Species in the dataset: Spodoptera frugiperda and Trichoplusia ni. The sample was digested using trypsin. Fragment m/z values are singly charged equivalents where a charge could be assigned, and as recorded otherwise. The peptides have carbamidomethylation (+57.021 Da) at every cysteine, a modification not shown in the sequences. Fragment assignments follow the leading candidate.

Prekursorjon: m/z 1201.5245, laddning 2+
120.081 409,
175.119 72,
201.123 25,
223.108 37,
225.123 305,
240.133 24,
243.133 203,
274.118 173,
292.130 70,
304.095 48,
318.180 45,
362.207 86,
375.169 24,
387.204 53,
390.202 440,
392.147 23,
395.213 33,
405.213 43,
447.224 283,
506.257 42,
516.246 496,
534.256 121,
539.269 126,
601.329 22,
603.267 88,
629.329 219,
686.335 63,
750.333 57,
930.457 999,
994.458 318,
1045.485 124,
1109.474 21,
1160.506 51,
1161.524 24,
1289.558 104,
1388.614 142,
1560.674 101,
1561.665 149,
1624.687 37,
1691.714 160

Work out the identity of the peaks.
120.081: imm. F
175.119: y1
201.123: int(SL)
225.123: b2-H2O
243.133: b2
274.118: int(FGS-H2O)
292.130: int(FGS)
304.095: int(MGD)
318.180: int(LFG)
362.207: a3
390.202: b3
395.213: y3-CH4SO
405.213: int(LFGS)
447.224: b4
516.246: b5-H2O
534.256: b5
539.269: y5-CH4SO
603.267: y5
629.329: b6-H2O
686.335: y6-CH4SO
750.333: y6
930.457: y8-CH4SO
994.458: y8
1045.485: y9-CH4SO
1109.474: y9
1160.506: y10-CH4SO
1289.558: y11-CH4SO
1560.674: y14-CH4SO
1561.665: y14-CH4SO M+1
1624.687: y14
1691.714: y15-CH4SO

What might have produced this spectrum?
[+42.0106]-SLFGSLMGDVEDDPFFGSHM[+15.9949]R [99%]

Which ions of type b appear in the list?
b2, b3, b4 and b5.